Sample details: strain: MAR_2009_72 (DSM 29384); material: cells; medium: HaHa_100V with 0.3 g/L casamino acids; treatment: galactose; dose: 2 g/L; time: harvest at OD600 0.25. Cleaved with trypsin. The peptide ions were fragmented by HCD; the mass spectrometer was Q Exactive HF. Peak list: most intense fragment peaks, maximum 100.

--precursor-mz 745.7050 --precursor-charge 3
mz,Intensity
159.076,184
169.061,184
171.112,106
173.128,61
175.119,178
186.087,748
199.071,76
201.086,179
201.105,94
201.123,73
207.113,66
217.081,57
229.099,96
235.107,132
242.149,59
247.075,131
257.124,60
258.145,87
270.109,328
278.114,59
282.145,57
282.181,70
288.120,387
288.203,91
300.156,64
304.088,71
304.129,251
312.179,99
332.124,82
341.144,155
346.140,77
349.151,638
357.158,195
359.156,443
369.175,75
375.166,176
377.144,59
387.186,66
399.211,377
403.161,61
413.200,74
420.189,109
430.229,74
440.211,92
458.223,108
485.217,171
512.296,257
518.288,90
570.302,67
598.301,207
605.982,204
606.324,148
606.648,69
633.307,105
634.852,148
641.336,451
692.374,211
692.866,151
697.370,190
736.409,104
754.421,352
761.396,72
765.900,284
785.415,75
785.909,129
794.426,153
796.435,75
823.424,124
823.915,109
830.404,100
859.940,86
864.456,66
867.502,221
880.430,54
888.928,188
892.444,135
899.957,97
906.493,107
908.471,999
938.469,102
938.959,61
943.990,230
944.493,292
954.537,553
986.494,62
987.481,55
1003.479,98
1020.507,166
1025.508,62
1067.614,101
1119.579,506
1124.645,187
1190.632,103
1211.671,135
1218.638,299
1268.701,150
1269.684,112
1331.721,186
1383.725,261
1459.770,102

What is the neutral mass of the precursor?
Evaluating 3 × (m/z − 1.00728) gives 2234.093 Da.

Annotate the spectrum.
169.061 b2-NH3, 186.087 b2, 258.145 y2-H2O, 332.124 b3-NH3, 349.151 b3, 357.158 int(PMQ), 375.166 int(MKD), 403.161 b4-NH3, 420.189 b4, 485.217 int(PMQQ), 518.288 y4, 598.301 int(PMQQL), 633.307 y5, 697.370 int(PMQQLV), 761.396 y6, 785.415 y13-H2O 2+, 785.909 y13-NH3 2+, 794.426 y13 2+, 859.940 y14 2+, 892.444 y7, 899.957 y15-NH3 2+, 908.471 y15 2+, 943.990 y16 2+, 944.493 y16 2+ 13C, 1003.479 y8-NH3, 1020.507 y8, 1025.508 y17 2+, 1119.579 y9, 1218.638 y10, 1331.721 y11, 1459.770 y12

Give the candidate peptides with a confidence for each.
ANYAPMQQLVVQMKDELEK
Confidence: high, 90%

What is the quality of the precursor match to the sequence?
The expected m/z is 745.7098, making the error -6.4 ppm.

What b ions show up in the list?
b2, b3 and b4.